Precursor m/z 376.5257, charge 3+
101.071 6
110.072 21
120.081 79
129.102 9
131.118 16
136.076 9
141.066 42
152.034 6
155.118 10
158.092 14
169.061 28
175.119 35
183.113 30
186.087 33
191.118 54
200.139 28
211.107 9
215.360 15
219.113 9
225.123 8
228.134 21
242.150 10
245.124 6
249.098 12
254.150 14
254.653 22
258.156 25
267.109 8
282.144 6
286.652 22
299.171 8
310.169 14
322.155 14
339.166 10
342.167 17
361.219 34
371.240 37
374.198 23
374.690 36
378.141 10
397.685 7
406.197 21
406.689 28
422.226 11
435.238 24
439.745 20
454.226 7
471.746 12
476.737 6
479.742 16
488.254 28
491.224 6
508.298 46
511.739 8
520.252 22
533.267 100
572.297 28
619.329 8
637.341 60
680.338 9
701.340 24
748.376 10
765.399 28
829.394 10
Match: ANLQEHLM(+15.99)R 0.99
Precursor mass error: -0.1 ppm
Intensity explained: 45%
Cleavages seen: 7 of 8
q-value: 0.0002
Annotation: 175.119 [y1]; 322.155 [y2]; 435.238 [y3]; 572.297 [y4]; 286.652 [y4++]; 701.340 [y5]; 829.394 [y6]; 471.746 [y7++]; 186.087 [b2]; 299.171 [b3]; 258.156 [y2-CH4SO]; 371.240 [y3-CH4SO]; 508.298 [y4-CH4SO]; 254.653 [y4-CH4SO++]; 637.341 [y5-CH4SO]; 342.167 [y5-H2O++]; 765.399 [y6-CH4SO]; 406.197 [y6-H2O++]; 406.689 [y6-NH3++]; 439.745 [y7-CH4SO++]; 520.252 [y8-NH3++]; 169.061 [b2-NH3]; 282.144 [b3-NH3]; 158.092 [a2]; 101.071 [immonium Q]; 110.072 [immonium H]

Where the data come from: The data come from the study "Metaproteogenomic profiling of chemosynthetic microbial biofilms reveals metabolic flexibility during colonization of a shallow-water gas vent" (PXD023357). The sample: organism: microbial mat metagenome (Epsilon- and Gammaproteobacteria); material: filamentous microbial biofilm; setting: shallow-water marine gas vent, about 3 m depth; extract: total protein, Laemmli buffer and urea, in-gel trypsin digest; method: label-free nanoLC-MS/MS, C18, Q Exactive HF, data-dependent acquisition. For digestion, trypsin was used.